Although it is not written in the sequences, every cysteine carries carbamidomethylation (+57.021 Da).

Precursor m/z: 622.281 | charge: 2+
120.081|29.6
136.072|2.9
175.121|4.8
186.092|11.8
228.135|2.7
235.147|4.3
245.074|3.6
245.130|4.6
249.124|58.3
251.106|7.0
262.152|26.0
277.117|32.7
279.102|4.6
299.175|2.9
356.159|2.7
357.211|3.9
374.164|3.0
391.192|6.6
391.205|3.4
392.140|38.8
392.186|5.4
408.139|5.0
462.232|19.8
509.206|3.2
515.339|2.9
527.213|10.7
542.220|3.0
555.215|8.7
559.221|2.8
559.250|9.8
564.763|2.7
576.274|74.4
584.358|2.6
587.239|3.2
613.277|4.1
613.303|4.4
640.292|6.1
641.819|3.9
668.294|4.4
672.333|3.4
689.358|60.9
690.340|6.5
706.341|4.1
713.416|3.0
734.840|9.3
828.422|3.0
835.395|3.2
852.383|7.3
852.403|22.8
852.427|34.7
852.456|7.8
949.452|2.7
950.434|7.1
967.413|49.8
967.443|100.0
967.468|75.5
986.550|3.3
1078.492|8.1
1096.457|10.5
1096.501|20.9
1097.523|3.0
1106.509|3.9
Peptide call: FEDYLNAESR, firm
Modifications: none
Molecular formula: C54H78N14O20
Calculated monoisotopic mass: 1242.5517 Da
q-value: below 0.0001
Taxon: Homo sapiens
Residues whose order the peaks leave open: none
Interpreted peaks: 967.44 y8, 576.27 y5, 689.36 y6, 249.12 a2, 392.14 b3, 852.43 y7, 277.12 b2, 120.08 imm F, 262.15 y2, 1096.50 y9, 462.23 y4, 527.21 a4, 559.25 y5-NH3, 555.22 b4, 1078.49 y9-H2O, 950.43 y8-NH3, 391.19 y3, 408.14 EDY internal, 175.12 y1, 668.29 b5, 613.28 p-H2O^2, 672.33 y6-NH3, 835.40 y7-NH3, 374.16 y3-NH3, 949.45 y8-H2O, 228.14 LN internal

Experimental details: The sample was sourced from Homo sapiens. Recorded for this sample: material: induced pluripotent stem cells; strain: 32R1-P32. Enzymatic digestion was performed using trypsin. The experiment used TripleTOF 5600 as its mass spectrometer.